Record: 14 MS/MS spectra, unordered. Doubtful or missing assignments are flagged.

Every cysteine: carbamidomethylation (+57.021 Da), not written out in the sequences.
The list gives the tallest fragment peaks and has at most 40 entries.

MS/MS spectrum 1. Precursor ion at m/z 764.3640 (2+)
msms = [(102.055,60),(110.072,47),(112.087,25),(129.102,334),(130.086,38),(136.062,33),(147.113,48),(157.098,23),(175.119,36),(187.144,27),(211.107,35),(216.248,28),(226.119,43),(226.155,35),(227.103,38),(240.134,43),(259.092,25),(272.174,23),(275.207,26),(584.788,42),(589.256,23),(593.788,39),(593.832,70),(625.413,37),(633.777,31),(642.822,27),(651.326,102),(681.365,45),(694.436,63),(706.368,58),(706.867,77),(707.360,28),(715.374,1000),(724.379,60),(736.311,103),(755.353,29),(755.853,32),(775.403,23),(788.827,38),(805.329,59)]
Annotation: -
First choice: no confident match

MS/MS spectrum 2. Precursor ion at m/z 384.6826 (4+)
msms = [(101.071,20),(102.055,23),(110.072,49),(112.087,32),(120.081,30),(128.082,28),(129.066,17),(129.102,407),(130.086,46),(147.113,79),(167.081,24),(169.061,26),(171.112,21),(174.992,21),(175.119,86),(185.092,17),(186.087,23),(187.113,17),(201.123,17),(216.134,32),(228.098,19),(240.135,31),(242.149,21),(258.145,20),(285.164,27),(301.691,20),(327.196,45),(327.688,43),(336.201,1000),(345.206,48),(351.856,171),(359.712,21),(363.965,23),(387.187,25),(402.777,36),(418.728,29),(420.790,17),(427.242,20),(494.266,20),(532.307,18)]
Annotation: -
First choice: no reliable match

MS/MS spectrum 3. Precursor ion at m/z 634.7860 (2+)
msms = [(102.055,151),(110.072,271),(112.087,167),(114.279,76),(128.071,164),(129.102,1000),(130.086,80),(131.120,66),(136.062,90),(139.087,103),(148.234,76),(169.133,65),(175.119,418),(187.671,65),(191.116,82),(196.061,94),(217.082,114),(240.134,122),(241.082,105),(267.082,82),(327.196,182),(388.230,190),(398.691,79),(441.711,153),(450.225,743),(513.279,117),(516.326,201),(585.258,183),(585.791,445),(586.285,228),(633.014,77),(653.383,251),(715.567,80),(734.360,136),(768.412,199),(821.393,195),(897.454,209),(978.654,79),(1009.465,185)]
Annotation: -
First choice: no reliable match

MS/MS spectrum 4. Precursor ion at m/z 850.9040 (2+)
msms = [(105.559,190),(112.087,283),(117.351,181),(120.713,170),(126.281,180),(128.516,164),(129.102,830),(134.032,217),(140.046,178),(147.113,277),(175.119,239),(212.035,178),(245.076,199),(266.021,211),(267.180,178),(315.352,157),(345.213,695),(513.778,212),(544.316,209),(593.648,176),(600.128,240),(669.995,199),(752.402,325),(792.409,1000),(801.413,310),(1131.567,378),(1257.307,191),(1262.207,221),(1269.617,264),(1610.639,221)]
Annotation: -
First choice: none found

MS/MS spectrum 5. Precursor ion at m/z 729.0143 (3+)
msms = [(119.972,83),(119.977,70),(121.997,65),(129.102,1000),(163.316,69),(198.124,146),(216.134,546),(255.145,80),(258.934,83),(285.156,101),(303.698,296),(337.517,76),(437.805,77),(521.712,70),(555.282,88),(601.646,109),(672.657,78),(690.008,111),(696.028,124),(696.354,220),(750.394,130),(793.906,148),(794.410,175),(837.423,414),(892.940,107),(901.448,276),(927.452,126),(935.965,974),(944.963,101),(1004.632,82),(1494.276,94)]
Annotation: -
First choice: not identified

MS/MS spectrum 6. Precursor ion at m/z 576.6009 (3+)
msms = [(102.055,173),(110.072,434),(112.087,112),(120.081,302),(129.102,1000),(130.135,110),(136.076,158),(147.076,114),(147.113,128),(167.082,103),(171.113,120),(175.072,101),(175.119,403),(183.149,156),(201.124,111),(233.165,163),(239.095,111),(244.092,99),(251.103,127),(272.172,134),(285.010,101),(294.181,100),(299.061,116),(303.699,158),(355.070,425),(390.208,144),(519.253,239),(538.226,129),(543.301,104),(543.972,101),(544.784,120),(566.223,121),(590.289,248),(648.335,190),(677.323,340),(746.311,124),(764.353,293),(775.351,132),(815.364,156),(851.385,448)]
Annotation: 175.119 y1 +R, 390.208 y3 +NT, 519.253 y4 +E, 590.289 y5 +A, 677.323 y6 +S, 764.353 y7 +S, 851.385 y8 +S, 175.072 b2 +SS, 566.223 b5 +T[+79.9663]PL, 746.311 b7-H2O, 147.076 a2, 538.226 a5, 102.055 imm(E), 112.087 imm(R-NH3)
First choice: SST[+79.9663]PLPTISSSAENTR
Confidence: fairly high, 85%
Competing matches: SSTPLPT[+79.9663]ISSSAENTR - very low, 5%
The fragments leave the site open.

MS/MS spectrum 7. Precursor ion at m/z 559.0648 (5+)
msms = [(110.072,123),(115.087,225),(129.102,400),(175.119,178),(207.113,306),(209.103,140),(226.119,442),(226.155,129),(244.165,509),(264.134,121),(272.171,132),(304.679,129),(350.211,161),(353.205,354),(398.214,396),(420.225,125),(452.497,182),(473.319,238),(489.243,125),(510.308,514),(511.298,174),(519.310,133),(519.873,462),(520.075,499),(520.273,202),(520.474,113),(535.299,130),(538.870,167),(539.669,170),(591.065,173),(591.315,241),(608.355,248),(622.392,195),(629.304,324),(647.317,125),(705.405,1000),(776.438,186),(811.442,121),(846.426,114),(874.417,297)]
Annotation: -
First choice: unidentified

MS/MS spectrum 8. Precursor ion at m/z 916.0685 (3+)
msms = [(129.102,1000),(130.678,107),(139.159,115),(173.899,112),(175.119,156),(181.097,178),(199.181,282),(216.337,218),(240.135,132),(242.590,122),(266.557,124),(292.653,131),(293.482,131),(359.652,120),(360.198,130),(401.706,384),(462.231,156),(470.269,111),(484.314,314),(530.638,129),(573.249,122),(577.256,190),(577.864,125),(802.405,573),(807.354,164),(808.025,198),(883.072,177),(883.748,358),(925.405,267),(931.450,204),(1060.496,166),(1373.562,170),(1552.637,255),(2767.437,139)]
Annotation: -
First choice: no peptide assigned

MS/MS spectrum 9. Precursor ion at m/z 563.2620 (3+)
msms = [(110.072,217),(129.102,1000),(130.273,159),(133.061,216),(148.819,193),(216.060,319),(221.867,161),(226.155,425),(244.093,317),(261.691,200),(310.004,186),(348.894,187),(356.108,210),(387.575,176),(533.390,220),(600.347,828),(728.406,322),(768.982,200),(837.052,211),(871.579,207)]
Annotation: -
First choice: no reliable match

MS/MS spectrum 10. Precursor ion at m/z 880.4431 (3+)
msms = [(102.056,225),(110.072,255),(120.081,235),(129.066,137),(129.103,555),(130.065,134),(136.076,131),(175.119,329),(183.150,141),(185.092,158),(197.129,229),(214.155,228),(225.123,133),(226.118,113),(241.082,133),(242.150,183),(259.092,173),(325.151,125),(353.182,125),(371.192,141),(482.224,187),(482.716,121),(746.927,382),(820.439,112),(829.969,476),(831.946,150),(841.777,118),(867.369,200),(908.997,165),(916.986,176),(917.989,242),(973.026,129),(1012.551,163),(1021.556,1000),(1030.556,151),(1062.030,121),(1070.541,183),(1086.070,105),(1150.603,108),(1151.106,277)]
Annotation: -
First choice: none found

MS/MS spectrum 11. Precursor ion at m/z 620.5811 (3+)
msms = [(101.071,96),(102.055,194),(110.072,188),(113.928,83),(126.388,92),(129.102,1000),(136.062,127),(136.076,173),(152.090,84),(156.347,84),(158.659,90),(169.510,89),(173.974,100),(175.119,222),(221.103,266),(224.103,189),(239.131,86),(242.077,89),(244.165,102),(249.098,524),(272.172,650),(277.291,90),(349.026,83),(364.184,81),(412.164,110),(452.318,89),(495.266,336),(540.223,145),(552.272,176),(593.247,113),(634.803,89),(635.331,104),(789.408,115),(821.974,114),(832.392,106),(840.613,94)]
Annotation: -
First choice: none found

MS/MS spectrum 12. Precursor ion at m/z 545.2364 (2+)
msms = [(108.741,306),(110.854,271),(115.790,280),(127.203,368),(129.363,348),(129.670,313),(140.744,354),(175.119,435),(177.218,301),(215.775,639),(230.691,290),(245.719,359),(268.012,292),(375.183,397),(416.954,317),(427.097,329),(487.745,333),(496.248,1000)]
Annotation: -
First choice: not identified

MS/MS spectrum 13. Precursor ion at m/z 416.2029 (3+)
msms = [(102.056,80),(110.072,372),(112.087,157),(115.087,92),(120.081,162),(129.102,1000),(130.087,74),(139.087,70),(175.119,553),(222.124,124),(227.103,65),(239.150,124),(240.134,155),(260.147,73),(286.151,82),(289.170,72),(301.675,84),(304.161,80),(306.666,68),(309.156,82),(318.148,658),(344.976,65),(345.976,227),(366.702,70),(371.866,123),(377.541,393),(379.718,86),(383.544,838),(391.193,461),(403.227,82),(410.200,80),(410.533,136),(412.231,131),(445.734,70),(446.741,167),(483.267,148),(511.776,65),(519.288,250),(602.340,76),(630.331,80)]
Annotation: 175.119 y1 +R, 304.161 y2 +E, 391.193 y3 +S, 519.288 y4 +K, 260.147 y4^2, 286.151 b2 +ER, 483.267 b4-H3PO4, 630.331 b5-H3PO4, 379.718 b6-H3PO4^2, 102.056 a1, 383.544 parent-H3PO4^3, 410.200 parent-H2O^3, 112.087 imm(R-NH3), 120.081 imm(F)
First choice: ERS[+79.9663]KFKSER
Confidence: high, 99%

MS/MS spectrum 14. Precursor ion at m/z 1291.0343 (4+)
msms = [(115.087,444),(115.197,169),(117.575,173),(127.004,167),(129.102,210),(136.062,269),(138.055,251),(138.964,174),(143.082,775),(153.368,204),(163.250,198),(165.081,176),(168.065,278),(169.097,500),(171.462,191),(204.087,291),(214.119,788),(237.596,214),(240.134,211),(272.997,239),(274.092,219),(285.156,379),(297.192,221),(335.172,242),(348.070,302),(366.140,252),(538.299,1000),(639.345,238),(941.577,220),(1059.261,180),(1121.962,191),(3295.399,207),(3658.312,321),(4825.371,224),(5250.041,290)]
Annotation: -
First choice: unassigned

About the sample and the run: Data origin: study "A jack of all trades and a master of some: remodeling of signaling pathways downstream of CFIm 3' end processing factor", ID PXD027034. The biological source of the sample is Homo sapiens. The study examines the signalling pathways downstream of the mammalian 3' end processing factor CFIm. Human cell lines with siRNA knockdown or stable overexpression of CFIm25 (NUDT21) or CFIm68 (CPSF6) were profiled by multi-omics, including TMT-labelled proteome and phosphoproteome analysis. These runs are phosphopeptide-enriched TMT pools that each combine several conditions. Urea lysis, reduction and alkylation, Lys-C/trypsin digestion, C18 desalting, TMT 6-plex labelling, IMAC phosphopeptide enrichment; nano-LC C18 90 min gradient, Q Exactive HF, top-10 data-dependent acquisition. Spectra from Q Exactive HF.